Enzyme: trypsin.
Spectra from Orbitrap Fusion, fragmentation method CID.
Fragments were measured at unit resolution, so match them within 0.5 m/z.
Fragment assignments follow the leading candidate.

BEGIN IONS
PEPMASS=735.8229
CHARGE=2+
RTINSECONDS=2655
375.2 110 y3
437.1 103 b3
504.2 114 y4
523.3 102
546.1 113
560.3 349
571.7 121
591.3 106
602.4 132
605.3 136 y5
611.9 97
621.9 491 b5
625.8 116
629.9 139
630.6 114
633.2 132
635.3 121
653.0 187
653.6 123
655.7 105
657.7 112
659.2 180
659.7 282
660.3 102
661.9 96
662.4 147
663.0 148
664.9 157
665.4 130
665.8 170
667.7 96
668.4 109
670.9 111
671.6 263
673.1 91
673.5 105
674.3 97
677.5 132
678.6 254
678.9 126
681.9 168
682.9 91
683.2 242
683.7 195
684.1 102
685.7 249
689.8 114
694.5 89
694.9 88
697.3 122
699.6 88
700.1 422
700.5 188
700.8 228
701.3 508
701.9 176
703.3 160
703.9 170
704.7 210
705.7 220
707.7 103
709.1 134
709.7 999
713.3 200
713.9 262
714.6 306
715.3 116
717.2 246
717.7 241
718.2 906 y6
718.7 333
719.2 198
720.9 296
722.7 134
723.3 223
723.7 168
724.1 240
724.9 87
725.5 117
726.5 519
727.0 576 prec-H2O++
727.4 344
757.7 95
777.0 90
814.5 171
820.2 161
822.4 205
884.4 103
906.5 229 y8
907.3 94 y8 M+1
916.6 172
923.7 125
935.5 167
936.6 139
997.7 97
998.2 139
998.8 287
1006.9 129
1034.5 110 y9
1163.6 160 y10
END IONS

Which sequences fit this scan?
FC(cam)EQGMLTEAER
P(correct): 99%